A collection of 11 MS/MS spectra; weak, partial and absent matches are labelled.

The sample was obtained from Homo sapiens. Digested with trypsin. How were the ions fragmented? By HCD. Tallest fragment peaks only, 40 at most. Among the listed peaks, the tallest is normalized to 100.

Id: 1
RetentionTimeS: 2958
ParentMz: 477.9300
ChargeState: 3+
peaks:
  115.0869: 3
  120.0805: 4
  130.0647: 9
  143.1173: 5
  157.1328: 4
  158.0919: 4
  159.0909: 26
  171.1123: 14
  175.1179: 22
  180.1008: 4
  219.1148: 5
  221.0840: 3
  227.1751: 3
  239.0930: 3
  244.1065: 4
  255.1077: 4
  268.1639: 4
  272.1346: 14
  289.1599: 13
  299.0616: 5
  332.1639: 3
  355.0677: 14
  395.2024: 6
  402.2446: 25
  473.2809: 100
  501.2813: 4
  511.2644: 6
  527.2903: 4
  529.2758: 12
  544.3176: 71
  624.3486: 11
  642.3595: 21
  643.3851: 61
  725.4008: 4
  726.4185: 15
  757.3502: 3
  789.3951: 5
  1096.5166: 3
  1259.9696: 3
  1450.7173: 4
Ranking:
1) LGWTALM(+15.99)VAAINR | 0.99
Cleavages seen: 9 of 12
Interpreted peaks: y4 = 473.2809; y5 = 544.3176; y6 = 643.3851; imm W = 159.0909; y3 = 402.2446; y1 = 175.1179; b6 = 642.3595; y7-CH4SO = 726.4185; y2-NH3 = 272.1346; b2 = 171.1123; y2 = 289.1599; b5 = 529.2758; b6-H2O = 624.3486; b5-H2O = 511.2644; b7 = 789.3951; a2 = 143.1173; internal GW = 244.1065; y1-NH3 = 158.0919; y5-NH3 = 527.2903; a5 = 501.2813; internal ALM(+15.99) = 332.1639

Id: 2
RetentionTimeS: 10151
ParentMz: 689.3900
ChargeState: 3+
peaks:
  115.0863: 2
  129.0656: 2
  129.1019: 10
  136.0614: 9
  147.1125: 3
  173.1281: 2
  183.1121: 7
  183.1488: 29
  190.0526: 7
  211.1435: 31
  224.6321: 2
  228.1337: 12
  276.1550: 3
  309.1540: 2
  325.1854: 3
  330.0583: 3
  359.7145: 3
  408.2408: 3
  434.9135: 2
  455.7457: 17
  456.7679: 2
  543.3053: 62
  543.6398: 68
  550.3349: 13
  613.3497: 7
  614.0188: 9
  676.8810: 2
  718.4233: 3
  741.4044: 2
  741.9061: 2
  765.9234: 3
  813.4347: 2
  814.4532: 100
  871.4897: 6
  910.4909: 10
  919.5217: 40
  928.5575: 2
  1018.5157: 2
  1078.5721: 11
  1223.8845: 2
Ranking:
1) AGVPLPPNLKPAPPPTIEEK isolated at M+1 | 0.90
Cleavages seen: 10 of 19
Interpreted peaks: y15^2 = 814.4532; y17^2 = 919.5217; internal PL = 211.1435; internal PL-CO = 183.1488; y8^2 = 455.7457; internal PPNLK = 550.3349; b3 = 228.1337; y10 = 1078.5721; y8 = 910.4909; y1-H2O = 129.1019; y17^3 = 613.3497; y1 = 147.1125; y14^2 = 765.9234; b4 = 325.1854; y2 = 276.1550; y7 = 813.4347; internal PPN = 309.1540; b2 = 129.0656

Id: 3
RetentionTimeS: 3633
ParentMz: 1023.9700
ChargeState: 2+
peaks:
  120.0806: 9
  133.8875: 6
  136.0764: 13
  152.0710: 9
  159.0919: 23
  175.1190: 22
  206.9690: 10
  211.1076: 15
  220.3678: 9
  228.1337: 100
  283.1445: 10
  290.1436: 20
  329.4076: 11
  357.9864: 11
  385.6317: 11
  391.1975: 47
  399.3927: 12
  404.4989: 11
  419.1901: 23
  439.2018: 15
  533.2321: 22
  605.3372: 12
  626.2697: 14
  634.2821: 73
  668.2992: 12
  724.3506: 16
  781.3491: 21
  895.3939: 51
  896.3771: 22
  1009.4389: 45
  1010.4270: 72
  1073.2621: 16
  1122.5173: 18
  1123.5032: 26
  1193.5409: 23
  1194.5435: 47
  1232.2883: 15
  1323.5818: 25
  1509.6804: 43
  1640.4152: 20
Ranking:
1) VQYFWEALN(+0.98)NFTNEDR | 0.65
2) VQYFWEALNN(+0.98)FTNEDR | 0.25
Interpreted peaks for the leading candidate: b2 = 228.1337; y5 = 634.2821; y8 = 1010.4270; y7 = 895.3939; y10 = 1194.5435; b3 = 391.1975; y12 = 1509.6804; y9 = 1123.5032; y11 = 1323.5818; y3 = 419.1901; imm W = 159.0919; y4 = 533.2321; y1 = 175.1190; y6 = 781.3491; y2 = 290.1436; b5 = 724.3506; b2-NH3 = 211.1076; internal QYF = 439.2018; imm Y = 136.0764; imm F = 120.0806

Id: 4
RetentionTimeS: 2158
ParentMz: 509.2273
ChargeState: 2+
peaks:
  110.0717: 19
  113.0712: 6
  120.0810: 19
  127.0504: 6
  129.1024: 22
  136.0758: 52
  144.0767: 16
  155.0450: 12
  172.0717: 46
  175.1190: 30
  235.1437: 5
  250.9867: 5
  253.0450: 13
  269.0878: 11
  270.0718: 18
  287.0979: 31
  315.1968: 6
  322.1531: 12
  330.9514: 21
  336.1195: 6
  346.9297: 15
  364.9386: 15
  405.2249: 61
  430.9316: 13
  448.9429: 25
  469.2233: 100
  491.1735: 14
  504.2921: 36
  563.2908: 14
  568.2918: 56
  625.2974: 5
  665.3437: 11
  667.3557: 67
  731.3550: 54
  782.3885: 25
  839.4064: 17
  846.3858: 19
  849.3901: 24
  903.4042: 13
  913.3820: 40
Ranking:
1) NGDYVFM(+15.99)R | 0.99
Cleavages seen: 7 of 7
Interpreted peaks: y3 = 469.2233; y5-CH4SO = 667.3557; y3-CH4SO = 405.2249; y4 = 568.2918; y5 = 731.3550; imm Y = 136.0758; b2 = 172.0717; y4-CH4SO = 504.2921; b3 = 287.0979; y1 = 175.1190; y6-CH4SO = 782.3885; imm F = 120.0810; y6 = 846.3858; b3-NH3 = 270.0718; y7-CH4SO = 839.4064; a2 = 144.0767; y7 = 903.4042; y2 = 322.1531; b2-NH3 = 155.0450; b3-H2O = 269.0878; internal GDY = 336.1195

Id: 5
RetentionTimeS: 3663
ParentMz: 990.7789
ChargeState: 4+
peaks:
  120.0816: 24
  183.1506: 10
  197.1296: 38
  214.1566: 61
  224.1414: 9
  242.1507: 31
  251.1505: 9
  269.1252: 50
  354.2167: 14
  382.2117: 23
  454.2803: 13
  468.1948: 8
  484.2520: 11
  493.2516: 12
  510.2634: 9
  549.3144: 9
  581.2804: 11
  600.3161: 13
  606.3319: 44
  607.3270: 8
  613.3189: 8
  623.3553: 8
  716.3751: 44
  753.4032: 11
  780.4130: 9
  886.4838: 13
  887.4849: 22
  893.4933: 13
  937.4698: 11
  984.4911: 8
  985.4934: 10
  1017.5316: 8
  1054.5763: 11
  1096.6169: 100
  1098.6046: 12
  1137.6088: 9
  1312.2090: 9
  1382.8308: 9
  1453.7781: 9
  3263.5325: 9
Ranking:
1) QLPGNIFANVNGLM(+15.99)AIQLQNNQLENLPLGIFDHLGK | 0.60
2) none of these | 0.40
Interpreted peaks: y10 = 1096.6169; a2 = 214.1566; internal PGN = 269.1252; y6 = 716.3751; b6-NH3 = 606.3319; b2 = 242.1507; imm F = 120.0816; internal LPGN = 382.2117; internal PGNIFA = 600.3161; y4 = 454.2803; y8 = 886.4838; b5-NH3 = 493.2516; b7-NH3 = 753.4032; internal QLQN = 484.2520; b10 = 1054.5763; b2-H2O = 224.1414; b5 = 510.2634; internal HL = 251.1505; y20-NH3^2 = 1137.6088; y26^2 = 1453.7781; b6 = 623.3553

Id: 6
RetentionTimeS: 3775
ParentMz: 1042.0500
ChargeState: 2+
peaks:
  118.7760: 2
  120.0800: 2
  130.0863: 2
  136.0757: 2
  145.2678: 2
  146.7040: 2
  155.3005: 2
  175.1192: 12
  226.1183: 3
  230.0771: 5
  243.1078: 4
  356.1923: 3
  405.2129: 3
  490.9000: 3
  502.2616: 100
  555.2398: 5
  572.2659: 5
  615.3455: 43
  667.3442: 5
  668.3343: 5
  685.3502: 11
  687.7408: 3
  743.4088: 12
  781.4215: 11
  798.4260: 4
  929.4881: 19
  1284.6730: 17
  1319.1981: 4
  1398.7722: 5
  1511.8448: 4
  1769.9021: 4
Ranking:
1) DNTQLLINQLWQLPTER isolated at M+1 | 0.90
Cleavages seen: 10 of 16
Interpreted peaks: y4 = 502.2616; y5 = 615.3455; y7 = 929.4881; y10 = 1284.6730; y6 = 743.4088; y1 = 175.1192; b7-NH3 = 781.4215; b6 = 685.3502; b5 = 572.2659; b6-NH3 = 668.3343; b5-NH3 = 555.2398; b6-H2O = 667.3442; b2 = 230.0771; b7 = 798.4260; internal NQ = 243.1078; y3 = 405.2129; internal INQ = 356.1923

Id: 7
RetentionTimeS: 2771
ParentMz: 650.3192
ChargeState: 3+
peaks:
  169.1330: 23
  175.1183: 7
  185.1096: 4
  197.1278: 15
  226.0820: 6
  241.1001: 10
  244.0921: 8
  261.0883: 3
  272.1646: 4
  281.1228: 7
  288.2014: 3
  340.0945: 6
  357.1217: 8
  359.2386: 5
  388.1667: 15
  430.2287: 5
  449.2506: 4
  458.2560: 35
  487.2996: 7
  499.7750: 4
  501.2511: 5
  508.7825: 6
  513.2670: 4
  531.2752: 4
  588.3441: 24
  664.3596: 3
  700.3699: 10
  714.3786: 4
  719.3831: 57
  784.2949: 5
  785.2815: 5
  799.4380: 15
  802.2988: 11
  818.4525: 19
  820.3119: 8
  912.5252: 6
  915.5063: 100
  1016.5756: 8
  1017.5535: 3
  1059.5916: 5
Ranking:
1) ENMETGTGLTPVMTQALR | 0.99
Cleavages seen: 11 of 17
Interpreted peaks: y8 = 915.5063; y6 = 719.3831; y8^2 = 458.2560; y5 = 588.3441; internal PV-CO = 169.1330; y7 = 818.4525; internal PV = 197.1278; b8-H2O = 802.2988; b3-H2O = 357.1217; b2 = 244.0921; b8 = 820.3119; y4 = 487.2996; y1 = 175.1183; b2-H2O = 226.0820; y9^2 = 508.7825; y3 = 359.2386; y8-H2O^2 = 449.2506; y14-H2O^2 = 714.3786; y9-H2O^2 = 499.7750; internal ME = 261.0883; y2 = 288.2014; y13-NH3^2 = 664.3596

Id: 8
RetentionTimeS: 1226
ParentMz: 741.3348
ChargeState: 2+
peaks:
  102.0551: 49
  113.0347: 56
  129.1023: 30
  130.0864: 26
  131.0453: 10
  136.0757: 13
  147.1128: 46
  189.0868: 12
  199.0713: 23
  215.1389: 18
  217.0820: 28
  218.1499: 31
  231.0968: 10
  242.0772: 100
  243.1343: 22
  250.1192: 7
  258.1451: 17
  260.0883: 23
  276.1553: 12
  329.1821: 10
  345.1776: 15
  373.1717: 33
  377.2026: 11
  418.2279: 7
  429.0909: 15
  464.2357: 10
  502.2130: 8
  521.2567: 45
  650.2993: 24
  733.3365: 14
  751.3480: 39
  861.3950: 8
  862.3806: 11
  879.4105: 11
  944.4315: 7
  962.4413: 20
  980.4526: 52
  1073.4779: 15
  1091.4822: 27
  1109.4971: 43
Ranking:
1) (+43.01)-SEIETQTEGSTEK | 0.99
Cleavages seen: 12 of 12
Interpreted peaks: b2-H2O = 242.0772; y9 = 980.4526; imm E = 102.0551; y1 = 147.1128; y5 = 521.2567; y10 = 1109.4971; y7 = 751.3480; b3 = 373.1717; y1-H2O = 129.1023; y10-H2O = 1091.4822; y1-NH3 = 130.0864; y6 = 650.2993; b2 = 260.0883; internal EI = 243.1343; y9-H2O = 962.4413; internal EI-CO = 215.1389; y2-H2O = 258.1451; a3 = 345.1776; y7-H2O = 733.3365; y2 = 276.1553; internal ST = 189.0868; y8 = 879.4105; y8-NH3 = 862.3806; y3 = 377.2026; y4 = 464.2357; internal ET = 231.0968; b1 = 131.0453; y8-H2O = 861.3950; b4 = 502.2130

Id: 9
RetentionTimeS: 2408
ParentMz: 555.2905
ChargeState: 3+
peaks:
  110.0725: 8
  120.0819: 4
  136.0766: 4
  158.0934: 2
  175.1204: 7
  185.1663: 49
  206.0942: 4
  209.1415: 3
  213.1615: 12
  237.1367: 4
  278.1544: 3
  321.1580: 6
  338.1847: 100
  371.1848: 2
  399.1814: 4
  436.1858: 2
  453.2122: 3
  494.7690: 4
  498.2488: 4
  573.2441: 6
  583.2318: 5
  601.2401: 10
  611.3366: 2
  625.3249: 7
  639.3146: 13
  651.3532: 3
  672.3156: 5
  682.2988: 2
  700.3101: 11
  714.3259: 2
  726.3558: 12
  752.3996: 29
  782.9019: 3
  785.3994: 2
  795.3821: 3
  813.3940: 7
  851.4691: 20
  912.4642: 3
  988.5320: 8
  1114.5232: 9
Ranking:
1) VLSDGGFHVLSVDYR | 0.99
Cleavages seen: 10 of 14
Interpreted peaks: y2 = 338.1847; a2 = 185.1663; y6 = 752.3996; y7 = 851.4691; y5 = 639.3146; y13^2 = 726.3558; b2 = 213.1615; imm H = 110.0725; y8 = 988.5320; y11^2 = 625.3249; b8 = 813.3940; y1 = 175.1204; y2-NH3 = 321.1580; y8^2 = 494.7690; internal HV = 237.1367; imm F = 120.0819; internal GGFH = 399.1814; imm Y = 136.0766; b9 = 912.4642; internal HV-CO = 209.1415; y3 = 453.2122; b8-H2O = 795.3821; y14^2 = 782.9019; y1-NH3 = 158.0934; y3-NH3 = 436.1858; a8 = 785.3994

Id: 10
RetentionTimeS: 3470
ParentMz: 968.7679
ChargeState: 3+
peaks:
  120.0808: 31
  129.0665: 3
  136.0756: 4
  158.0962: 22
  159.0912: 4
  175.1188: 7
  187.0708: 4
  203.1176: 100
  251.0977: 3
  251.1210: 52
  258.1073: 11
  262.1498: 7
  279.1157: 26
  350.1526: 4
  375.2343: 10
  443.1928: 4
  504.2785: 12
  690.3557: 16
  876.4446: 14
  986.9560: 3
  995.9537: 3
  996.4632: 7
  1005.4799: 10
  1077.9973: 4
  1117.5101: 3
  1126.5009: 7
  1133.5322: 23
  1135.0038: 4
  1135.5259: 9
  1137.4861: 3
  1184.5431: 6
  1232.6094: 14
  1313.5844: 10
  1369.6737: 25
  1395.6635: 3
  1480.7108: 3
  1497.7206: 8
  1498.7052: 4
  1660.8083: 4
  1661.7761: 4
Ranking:
1) FMVGEVSYGSWYQ(+0.98)HVQEWWELSR | 0.90
Cleavages seen: 15 of 22
Interpreted peaks: a2 = 251.1210; imm F = 120.0808; b2 = 279.1157; y10 = 1369.6737; y8 = 1133.5322; y5 = 690.3557; y6 = 876.4446; y9 = 1232.6094; y4 = 504.2785; internal QE = 258.1073; y7 = 1005.4799; y21^2 = 1313.5844; y3 = 375.2343; y15^2 = 996.4632; y1 = 175.1188; y2 = 262.1498; internal GE = 187.0708; imm W = 159.0912; y12 = 1661.7761; internal WY = 350.1526; imm Y = 136.0756; y11 = 1498.7052; y16^2 = 1077.9973; y11-H2O = 1480.7108

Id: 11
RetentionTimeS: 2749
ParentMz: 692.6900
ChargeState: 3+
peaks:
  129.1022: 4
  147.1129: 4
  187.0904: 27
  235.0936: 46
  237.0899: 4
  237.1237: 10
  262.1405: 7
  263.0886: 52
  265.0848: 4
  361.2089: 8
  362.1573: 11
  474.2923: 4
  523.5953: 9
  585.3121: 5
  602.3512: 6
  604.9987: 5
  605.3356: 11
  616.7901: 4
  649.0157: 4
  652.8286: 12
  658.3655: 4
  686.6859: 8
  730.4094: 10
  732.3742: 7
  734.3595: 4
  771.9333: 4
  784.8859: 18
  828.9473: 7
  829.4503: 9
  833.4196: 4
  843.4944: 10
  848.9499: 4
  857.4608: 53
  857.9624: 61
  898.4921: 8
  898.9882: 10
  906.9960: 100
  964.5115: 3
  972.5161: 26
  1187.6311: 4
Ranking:
1) MMVGNNLKDTQLQQIVDK isolated at M+1 | 0.90
Cleavages seen: 14 of 17
Interpreted peaks: y16^2 = 906.9960; y15^2 M+1 = 857.9624; y15^2 = 857.4608; b2 = 263.0886; a2 = 235.0936; y17^2 = 972.5161; y16^3 M+1 = 605.3356; b3 = 362.1573; y7 = 843.4944; y6 = 730.4094; y14^2 M+1 = 829.4503; precursor-NH3^3 = 686.6859; y3 = 361.2089; y2 = 262.1405; y14^2 = 828.9473; y5 = 602.3512; y16^3 = 604.9987; y10-H2O^2 = 585.3121; y13^2 = 771.9333; y15-NH3^2 = 848.9499; y11^2 = 658.3655; y1-H2O = 129.1022; y1 = 147.1129; b11^2 = 616.7901; y4 = 474.2923; y10 = 1187.6311